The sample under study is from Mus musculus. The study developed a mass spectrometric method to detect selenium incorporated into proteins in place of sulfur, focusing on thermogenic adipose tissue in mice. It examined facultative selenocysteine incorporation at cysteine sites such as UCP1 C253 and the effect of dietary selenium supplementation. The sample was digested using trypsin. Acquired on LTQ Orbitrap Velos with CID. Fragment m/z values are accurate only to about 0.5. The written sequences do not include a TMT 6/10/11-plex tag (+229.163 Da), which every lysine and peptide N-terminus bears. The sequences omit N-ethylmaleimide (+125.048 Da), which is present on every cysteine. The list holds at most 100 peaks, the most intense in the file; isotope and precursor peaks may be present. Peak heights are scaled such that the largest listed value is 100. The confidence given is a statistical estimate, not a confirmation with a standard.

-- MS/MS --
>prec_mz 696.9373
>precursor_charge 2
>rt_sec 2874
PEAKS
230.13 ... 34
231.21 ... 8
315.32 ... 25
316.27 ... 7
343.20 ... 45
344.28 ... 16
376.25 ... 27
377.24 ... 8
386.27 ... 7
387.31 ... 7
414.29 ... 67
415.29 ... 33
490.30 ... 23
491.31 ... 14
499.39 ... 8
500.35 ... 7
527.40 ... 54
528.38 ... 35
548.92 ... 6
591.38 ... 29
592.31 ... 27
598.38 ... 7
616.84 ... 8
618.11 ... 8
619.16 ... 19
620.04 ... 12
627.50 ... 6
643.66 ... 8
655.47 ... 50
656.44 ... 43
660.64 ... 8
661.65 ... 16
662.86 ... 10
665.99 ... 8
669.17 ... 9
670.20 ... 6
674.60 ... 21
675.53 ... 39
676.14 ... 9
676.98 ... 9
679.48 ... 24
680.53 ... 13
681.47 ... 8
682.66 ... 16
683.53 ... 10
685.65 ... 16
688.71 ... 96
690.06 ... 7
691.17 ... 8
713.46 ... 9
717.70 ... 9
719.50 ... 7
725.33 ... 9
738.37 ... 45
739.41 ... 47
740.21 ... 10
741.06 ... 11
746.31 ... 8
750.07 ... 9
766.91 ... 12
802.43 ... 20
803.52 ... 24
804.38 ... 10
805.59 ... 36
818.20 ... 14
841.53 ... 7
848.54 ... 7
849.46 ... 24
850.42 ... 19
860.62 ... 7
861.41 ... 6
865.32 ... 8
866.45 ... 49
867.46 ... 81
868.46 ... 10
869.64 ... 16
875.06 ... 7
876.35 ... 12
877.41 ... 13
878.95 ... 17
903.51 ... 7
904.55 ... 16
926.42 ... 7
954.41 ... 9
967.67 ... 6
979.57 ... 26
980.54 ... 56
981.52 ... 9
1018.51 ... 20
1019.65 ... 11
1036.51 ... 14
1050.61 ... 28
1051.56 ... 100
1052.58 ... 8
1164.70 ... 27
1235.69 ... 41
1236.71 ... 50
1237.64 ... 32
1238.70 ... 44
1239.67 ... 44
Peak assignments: 376.25 (y1), 490.30 (y2), 591.38 (y3), 738.37 (y4), 866.45 (y5), 979.57 (y6), 1050.61 (y7), 343.20 (b1), 414.29 (b2), 527.40 (b3), 655.47 (b4), 802.43 (b5), 903.51 (b6), 848.54 (y5-H2O), 849.46 (y5-NH3), 315.32 (a1), 386.27 (a2), 499.39 (a3), 627.50 (a4), 377.24 (y1 isotope)
Suggested sequence: LAIQFTNK [99%]
PTMs: only the fixed ones; Calculated mass: 1391.8542 Da; Error: +4.2 ppm; Share of listed intensity explained: 26%; Cleavages seen: 7 of 7; Organism: Mus musculus; Precursor neutral mass: 1391.860 Da